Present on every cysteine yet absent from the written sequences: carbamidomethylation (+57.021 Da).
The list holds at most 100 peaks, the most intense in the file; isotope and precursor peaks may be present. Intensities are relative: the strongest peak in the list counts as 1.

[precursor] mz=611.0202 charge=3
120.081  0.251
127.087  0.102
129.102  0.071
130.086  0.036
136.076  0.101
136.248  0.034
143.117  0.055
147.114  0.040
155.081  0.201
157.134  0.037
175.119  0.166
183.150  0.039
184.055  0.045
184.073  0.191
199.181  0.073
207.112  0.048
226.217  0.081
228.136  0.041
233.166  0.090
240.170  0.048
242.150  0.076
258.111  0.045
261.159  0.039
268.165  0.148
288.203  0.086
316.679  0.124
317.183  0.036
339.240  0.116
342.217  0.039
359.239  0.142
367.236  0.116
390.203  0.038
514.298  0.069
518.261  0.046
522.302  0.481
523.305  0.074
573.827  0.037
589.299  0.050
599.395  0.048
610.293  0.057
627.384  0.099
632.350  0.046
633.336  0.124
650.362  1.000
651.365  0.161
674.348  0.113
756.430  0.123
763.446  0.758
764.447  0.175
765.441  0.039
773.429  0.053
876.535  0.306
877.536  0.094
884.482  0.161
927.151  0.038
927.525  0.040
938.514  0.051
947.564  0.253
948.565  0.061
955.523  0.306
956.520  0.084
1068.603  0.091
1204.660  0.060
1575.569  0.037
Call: GPLVFLEQALIQYALR (secure, 99%)
Monoisotopic mass: 1830.0404 Da
Mass error: -0.9 ppm
Bond coverage: 14 of 15
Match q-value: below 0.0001
Protein: Serine--tRNA ligase, cytoplasmic (Sars1, P26638)
Location: 198-213
Fragment matches: 175.119 y1, 288.203 y2, 359.239 y3, 522.302 y4, 650.362 y5, 763.446 y6, 876.535 y7, 947.564 y8, 1204.660 y10, 155.081 b2, 268.165 b3, 367.236 b4, 514.298 b5, 627.384 b6, 756.430 b7, 884.482 b8, 955.523 b9, 1068.603 b10, 342.217 y3-NH3, 633.336 y5-NH3, 773.429 y13-H2O^2, 127.087 a2, 240.170 a3, 339.240 a4, 599.395 a6, 927.525 a9, 233.166 FL-CO internal, 242.150 IQ internal, 261.159 FL internal, 390.203 FLE internal, 518.261 FLEQ internal, 120.081 Imm-F, 136.076 Imm-Y, 523.305 y4 isotope, 651.365 y5 isotope, 764.447 y6 isotope, 877.536 y7 isotope, 948.565 y8 isotope, 956.520 b9 isotope

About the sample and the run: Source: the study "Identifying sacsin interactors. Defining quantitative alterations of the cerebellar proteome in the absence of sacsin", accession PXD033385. The study's record names Homo sapiens and Mus musculus. Proteolysis: trypsin. The data were collected using HCD fragmentation.